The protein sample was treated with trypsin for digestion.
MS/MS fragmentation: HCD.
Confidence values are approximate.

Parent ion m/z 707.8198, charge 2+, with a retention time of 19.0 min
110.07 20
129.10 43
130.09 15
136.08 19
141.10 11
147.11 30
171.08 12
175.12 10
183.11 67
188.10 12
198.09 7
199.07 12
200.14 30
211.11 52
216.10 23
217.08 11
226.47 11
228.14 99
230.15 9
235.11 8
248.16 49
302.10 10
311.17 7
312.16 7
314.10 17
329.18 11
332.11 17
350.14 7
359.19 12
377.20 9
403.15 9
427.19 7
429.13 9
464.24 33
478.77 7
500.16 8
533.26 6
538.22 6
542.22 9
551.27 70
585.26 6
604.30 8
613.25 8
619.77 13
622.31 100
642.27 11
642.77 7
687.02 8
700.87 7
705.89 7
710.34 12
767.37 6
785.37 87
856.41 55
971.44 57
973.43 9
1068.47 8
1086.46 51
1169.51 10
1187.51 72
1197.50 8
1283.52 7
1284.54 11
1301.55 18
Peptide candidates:
* LNTDDAYASSETK [99%]
PTMs: none
Elemental formula: C58H91N15O26
Monoisotopic mass: 1413.6260 Da
Precursor error: -0.7 ppm
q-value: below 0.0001
Measured neutral mass: 1413.625 Da
Annotation: 622.31 (y6), 228.14 (b2), 785.37 (y7), 1187.51 (y11), 551.27 (y5), 971.44 (y9), 856.41 (y8), 211.11 (b2-17), 1086.46 (y10), 248.16 (y2), 129.10 (y1-18), 464.24 (y4), 200.14 (a2), 147.11 (y1), 216.10 (internal NT), 136.08 (Imm-Y), 1301.55 (y12), 332.11 (internal TDD), 314.10 (internal TDD-18), 130.09 (y1-17), 199.07 (internal TD-18), 188.10 (internal NT-28), 359.19 (y3-18), 642.27 (y12-18^2), 1284.54 (y12-17), 217.08 (internal TD), 329.18 (b3), 1169.51 (y11-18), 302.10 (internal DDA), 230.15 (y2-18), 377.20 (y3), 542.22 (b5-17), 403.15 (internal TDDA), 604.30 (y6-18), 235.11 (internal AY), 613.25 (b6-17), 311.17 (b3-18), 427.19 (b4-17), 312.16 (b3-17), 642.77 (y12-17^2), 350.14 (internal DAY), 198.09 (internal NT-18), 533.26 (y5-18), 585.26 (y11-18^2), 767.37 (y7-18)